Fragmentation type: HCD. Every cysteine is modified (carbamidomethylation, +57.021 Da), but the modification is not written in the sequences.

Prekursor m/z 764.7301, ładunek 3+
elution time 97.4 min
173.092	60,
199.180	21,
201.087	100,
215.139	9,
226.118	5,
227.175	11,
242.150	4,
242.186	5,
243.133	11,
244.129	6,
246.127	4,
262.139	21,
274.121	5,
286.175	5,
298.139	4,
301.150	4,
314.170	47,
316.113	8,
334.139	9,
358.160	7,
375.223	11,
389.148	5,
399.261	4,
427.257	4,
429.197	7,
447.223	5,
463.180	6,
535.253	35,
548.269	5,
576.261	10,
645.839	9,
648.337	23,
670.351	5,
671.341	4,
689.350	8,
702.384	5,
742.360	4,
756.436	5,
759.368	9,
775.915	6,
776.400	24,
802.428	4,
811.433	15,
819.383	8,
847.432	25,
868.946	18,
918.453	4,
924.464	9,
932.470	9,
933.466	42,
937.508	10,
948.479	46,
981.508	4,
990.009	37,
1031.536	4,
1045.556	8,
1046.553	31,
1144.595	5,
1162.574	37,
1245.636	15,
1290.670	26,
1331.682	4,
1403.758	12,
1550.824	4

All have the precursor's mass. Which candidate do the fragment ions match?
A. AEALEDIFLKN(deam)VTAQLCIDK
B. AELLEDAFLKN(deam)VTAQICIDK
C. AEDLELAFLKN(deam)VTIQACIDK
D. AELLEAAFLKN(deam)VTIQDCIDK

B = AELLEDAFLKN(deam)VTAQICIDK.

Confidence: 0.99
Annotation:
173.092 a2
199.180 LL-CO internal
201.087 b2
215.139 EL-CO internal
227.175 LL internal
242.150 QI internal
242.186 LK internal
243.133 EL internal
244.129 y2-H2O
246.127 IC-CO internal
262.139 y2
274.121 IC internal
286.175 a3
301.150 TAQ internal
314.170 b3
316.113 EDA internal
334.139 DAF internal
358.160 LED internal
375.223 y3
389.148 CID internal
399.261 a4
427.257 b4
429.197 LEDA internal
447.223 DAFL internal
463.180 EDAF internal
535.253 y4
645.839 y11++
648.337 y5
702.384 y12++
742.360 b7
759.368 y6-NH3
775.915 y13++
776.400 y6
802.428 y14-H2O++
811.433 y14++
847.432 y7
868.946 y15++
924.464 y16-H2O++
933.466 y16++
948.479 y8
990.009 y17++
1046.553 y18++
1162.574 y10
1245.636 b11
1290.670 y11
1403.758 y12
1550.824 y13